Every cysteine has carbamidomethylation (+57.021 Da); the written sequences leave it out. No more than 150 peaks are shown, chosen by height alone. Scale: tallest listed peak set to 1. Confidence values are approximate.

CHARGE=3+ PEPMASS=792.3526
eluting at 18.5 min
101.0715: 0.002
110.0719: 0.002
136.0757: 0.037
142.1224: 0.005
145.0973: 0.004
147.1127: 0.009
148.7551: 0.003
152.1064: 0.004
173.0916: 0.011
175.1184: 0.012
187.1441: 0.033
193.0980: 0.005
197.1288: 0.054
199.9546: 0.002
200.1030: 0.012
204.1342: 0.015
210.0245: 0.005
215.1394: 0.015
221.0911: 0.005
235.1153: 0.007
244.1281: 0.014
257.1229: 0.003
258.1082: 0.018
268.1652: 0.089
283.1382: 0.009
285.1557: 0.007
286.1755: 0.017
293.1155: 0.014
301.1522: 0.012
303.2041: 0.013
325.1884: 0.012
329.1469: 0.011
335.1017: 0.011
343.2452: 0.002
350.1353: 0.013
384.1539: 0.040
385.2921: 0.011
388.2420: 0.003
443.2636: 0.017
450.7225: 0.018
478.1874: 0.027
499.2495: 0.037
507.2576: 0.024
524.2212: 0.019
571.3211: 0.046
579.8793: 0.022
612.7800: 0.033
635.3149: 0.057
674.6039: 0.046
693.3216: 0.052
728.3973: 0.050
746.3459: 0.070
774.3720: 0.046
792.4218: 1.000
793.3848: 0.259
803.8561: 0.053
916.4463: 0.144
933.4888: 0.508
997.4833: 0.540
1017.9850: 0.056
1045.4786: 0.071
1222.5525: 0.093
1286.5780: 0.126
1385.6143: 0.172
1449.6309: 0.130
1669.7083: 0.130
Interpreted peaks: y1 +K = 147.11; y2 +G = 204.13; y3 +V = 303.20; y3^2+ = 152.11; y5 +GM[+15.9949] = 507.26; y7 +GA = 635.31; y9^2+ +HQ = 450.72; y10 +P = 997.48; y10^2+ = 499.25; y12 +CE = 1286.58; y13 +Y = 1449.63; y15 +GY = 1669.71; b2 +LT = 215.14; b3 +A = 286.18; y5-CH4SO = 443.26; y7-CH4SO = 571.32; y8-NH3 = 746.35; y10-CH4SO = 933.49; b2-H2O = 197.13; b3-H2O = 268.17; a2 = 187.14; internal-TA-CO = 145.10; internal-TA = 173.09; internal-YG-CO = 193.10; internal-AAG = 200.10; internal-YG = 221.09; internal-TAA = 244.13; internal-QGA = 257.12; internal-AGE = 258.11; internal-EY = 293.12; internal-TAAG = 301.15; internal-AAGE = 329.15; internal-GEY = 350.14; internal-YGY = 384.15; imm. Q = 101.07; imm. H = 110.07; imm. Y = 136.08
Putative peptide: LTAAGEYGYYCEPHQGAGM[+15.9949]VGK
Confidence: 99%
Formula: C103H151N27O34S2; Error: +0.1 ppm; Backbone bonds with an ion: 12 of 21; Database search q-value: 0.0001; Protein: Plastocyanin, chloroplastic (PETE, P18068); Residues: 120-141; Neutral mass: 2374.036 Da

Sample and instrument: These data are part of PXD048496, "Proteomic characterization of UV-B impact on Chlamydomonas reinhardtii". Species sampled: Chlamydomonas reinhardtii. Sample conditions: material: cells, membrane-enriched pellet; treatment: UV-B; time: 16 h; medium: High Salt Medium. The digesting enzyme was trypsin. Measurements were performed with Q Exactive HF as the instrument.